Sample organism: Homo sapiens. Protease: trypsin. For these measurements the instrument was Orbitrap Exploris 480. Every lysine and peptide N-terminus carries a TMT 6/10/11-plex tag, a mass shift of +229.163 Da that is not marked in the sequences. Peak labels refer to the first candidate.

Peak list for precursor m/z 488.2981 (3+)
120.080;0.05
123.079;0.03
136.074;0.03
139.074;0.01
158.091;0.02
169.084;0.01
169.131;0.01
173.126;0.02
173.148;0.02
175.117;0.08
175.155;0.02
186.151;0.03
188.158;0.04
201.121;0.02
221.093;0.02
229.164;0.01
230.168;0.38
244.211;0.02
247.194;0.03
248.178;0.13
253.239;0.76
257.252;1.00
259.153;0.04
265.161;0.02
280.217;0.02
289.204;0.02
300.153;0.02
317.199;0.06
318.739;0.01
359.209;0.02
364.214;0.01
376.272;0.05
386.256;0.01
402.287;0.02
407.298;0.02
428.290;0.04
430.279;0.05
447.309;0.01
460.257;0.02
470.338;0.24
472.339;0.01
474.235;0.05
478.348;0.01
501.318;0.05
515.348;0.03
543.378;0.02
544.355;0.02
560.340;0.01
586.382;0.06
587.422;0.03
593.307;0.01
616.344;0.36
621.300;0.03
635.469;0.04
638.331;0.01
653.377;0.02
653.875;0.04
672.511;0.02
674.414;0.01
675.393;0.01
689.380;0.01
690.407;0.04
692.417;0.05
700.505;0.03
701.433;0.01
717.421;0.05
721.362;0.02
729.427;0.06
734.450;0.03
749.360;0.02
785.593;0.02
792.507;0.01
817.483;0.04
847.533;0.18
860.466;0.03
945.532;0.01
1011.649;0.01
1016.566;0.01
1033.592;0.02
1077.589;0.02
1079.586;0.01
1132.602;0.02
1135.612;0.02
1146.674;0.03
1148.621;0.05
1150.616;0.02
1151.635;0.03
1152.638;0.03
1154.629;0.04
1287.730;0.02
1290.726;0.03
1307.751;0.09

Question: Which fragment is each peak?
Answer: y1-NH3 158.091, y1 175.117, whole tag 230.168, a1 289.204, internal-LAD 300.153, b1 317.199, a2 402.287, b2 430.279, b3 501.318, y2-NH3 515.348, internal-MAK 560.340, y3-NH3 586.382, b4 616.344, a5 701.433, y4-NH3 717.421, b5 729.427, y4 734.450, y5 847.533, b6 860.466, y6-NH3 945.532, y7-NH3 1016.566, y7 1033.592, y8 1146.674

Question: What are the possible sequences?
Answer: SLADIMAKR [confident]

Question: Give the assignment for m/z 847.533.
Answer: It is y5 at m/z 847.533: the last 5 residues (IMAKR), charge 1+.

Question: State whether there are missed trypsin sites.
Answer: Yes, 1; the enzyme did not cut after K8.

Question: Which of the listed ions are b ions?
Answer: b1, b2, b3, b4, b5 and b6.